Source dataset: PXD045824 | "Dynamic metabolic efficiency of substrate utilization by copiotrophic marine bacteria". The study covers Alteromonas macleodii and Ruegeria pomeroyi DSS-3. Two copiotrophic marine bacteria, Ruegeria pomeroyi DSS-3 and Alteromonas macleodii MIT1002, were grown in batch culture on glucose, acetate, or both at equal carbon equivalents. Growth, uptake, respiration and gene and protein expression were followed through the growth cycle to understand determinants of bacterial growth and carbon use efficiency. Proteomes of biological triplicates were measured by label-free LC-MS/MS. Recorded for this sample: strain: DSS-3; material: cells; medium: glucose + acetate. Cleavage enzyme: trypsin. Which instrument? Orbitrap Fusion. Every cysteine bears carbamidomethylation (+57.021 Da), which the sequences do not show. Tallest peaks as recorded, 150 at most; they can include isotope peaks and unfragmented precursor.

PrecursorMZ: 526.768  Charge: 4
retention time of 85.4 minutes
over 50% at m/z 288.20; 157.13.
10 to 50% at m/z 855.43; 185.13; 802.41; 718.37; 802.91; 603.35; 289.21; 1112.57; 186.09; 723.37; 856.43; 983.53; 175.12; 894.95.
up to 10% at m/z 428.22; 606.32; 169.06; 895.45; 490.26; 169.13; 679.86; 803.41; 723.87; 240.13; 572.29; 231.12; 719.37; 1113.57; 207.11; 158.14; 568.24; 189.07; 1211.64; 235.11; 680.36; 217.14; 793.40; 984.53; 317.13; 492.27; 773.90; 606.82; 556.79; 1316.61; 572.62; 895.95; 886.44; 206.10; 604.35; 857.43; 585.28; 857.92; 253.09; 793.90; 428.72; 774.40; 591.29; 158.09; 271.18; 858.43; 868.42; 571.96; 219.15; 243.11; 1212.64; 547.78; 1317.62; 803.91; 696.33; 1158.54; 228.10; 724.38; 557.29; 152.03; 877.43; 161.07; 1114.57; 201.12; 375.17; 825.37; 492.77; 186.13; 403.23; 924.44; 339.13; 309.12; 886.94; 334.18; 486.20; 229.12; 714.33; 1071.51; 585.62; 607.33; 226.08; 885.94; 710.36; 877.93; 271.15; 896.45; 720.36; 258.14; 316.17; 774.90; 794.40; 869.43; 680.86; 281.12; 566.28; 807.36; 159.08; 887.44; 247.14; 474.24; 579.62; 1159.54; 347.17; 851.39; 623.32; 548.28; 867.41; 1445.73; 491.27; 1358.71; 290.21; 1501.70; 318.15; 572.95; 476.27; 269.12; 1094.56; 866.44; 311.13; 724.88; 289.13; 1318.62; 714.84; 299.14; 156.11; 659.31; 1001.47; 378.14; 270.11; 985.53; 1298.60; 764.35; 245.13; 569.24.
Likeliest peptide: ALMGQGTSFVEKHDLSDLR (99%)
PTMs: none | Source protein: Acetyl-coenzyme A synthetase (acs, Q5LSF5) | Protein positions: 367-385 | Precursor neutral mass: 2103.043 Da
Peak identities:
y2 288.20
a2 157.13
y7 855.43
b2 185.13
y14++ 802.41
y6 718.37
y14++ iso1 802.91
y5 603.35
y2 iso1 289.21
y9 1112.57
int. GQ 186.09
y12++ 723.37
y7 iso1 856.43
y8 983.53
y1 175.12
y16++ 894.95
y7++ 428.22
y10++ 606.32
y16++ iso1 895.45
y4 490.26
y11++ 679.86
y14++ iso2 803.41
y12++ iso1 723.87
int. EK-H2O 240.13
y6 iso1 719.37
y9 iso1 1113.57
int. SF-CO 207.11
a2 iso1 158.14
int. MG 189.07
y10 1211.64
int. SF 235.11
y11++ iso1 680.36
int. LM-CO 217.14
y14-H2O++ 793.40
y8 iso1 984.53
int. MGQ 317.13
y8++ 492.27
y13++ 773.90
y10++ iso1 606.82
y9++ 556.79
y16++ iso2 895.95
y16-NH3++ 886.44
y5 iso1 604.35
y7 iso2 857.43
y15-NH3++ 857.92
int. HD 253.09
y14-H2O++ iso1 793.90
y7++ iso1 428.72
y13++ iso1 774.40
y1-NH3 158.09
y2-NH3 271.18
y15-NH3++ iso1 858.43
int. FV-CO 219.15
int. GQG 243.11
y10 iso1 1212.64
y9-H2O++ 547.78
y14++ iso3 803.91
y12++ iso2 724.38
y9++ iso1 557.29
int. MG-CO 161.07
y9 iso2 1114.57
int. LS 201.12
y8++ iso1 492.77
b2 iso1 186.13
y3 403.23
y16-NH3++ iso1 886.94
int. SFV 334.18
int. VE 229.12
y10++ iso2 607.33
y16-H2O++ 885.94
y16++ iso3 896.45
int. EK 258.14
b3 316.17
y13++ iso2 774.90
y14-H2O++ iso2 794.40
y11++ iso2 680.86
int. GT 159.08
y16-NH3++ iso2 887.44
int. FV 247.14
y9-H2O++ iso1 548.28
y12 1445.73
y4 iso1 491.27
y11 1358.71
y2 iso2 290.21
b14 1501.70
y9-H2O 1094.56
y15++ 866.44
y12++ iso3 724.88
y8 iso2 985.53
int. LM 245.13